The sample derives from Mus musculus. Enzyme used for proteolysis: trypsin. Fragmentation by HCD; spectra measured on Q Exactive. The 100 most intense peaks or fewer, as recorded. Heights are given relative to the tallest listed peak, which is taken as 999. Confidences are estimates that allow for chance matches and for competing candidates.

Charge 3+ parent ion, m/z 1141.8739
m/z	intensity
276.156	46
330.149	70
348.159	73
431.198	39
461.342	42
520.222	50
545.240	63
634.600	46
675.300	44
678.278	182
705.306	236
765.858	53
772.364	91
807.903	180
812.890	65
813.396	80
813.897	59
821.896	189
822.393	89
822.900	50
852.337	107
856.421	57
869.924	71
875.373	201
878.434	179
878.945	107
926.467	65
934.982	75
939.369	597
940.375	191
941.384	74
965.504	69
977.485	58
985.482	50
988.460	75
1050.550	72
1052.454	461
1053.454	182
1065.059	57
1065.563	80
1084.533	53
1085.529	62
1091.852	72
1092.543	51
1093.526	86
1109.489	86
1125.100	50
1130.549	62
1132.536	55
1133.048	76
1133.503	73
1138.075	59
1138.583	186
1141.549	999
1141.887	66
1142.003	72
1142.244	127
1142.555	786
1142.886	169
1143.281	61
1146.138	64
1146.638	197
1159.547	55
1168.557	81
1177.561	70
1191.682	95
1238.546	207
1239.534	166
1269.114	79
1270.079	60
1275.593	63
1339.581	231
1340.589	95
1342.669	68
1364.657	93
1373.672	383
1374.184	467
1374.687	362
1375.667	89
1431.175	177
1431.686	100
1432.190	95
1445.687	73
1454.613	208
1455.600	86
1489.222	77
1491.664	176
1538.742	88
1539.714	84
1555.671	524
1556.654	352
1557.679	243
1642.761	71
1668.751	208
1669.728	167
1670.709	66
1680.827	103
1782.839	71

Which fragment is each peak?
y2 +EK at 276.156, y4 +ED at 520.222, y6 +GQ at 705.306, y7 +M(ox) at 852.337, y8 +S at 939.369, y9 +I at 1052.454, y10 +W at 1238.546, y11 +T at 1339.581, y12 +D at 1454.613, y13 +T at 1555.671, y14 +I at 1668.751, y21²⁺ at 1168.557, y25²⁺ at 1373.672, y26²⁺ +D at 1431.175, y28²⁺ +TN at 1538.742, b3 +LSM(ox) at 348.159, b6 +TND at 678.278, b11 at 1159.547, b15²⁺ at 772.364, b16 +V at 1642.761, b16²⁺ at 821.896, b17²⁺ +L at 878.434, b18²⁺ +I at 934.982, b21²⁺ +TDT at 1093.526, y8-CH4SO at 875.373, y9-CH4SO at 988.460, y11-CH4SO at 1275.593, y13-CH4SO at 1491.664, y25-H2O²⁺ at 1364.657, b3-H2O at 330.149, b4-H2O at 431.198, b5-H2O at 545.240, b16-H2O²⁺ at 812.890, b16-NH3²⁺ at 813.396, b17-NH3²⁺ at 869.924, b18-NH3²⁺ at 926.467, b21-H2O²⁺ at 1084.533, b22-H2O²⁺ at 1177.561, b16-NH3²⁺ iso1 at 813.897, b16²⁺ iso1 at 822.393, b16²⁺ iso2 at 822.900, y8 iso1 at 940.375, y8 iso2 at 941.384, y9 iso1 at 1053.454, y11 iso1 at 1340.589, y25²⁺ iso1 at 1374.184, y25²⁺ iso2 at 1374.687, y26²⁺ iso1 at 1431.686, y26²⁺ iso2 at 1432.190

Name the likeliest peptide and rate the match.
LSM(ox)TNDPLEAARGGNVLITDTWISM(ox)GQEDEK
Est. probability: 99%

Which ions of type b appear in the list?
b3, b6, b11, b15, b16, b17, b18 and b21.

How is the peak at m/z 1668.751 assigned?
The m/z 1668.751 peak is y14, meaning the last 14 residues (ITDTWISMGQEDEK), charge 1+.

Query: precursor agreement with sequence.
Referenced to the computed m/z of 1141.8729, the error is +0.8 ppm.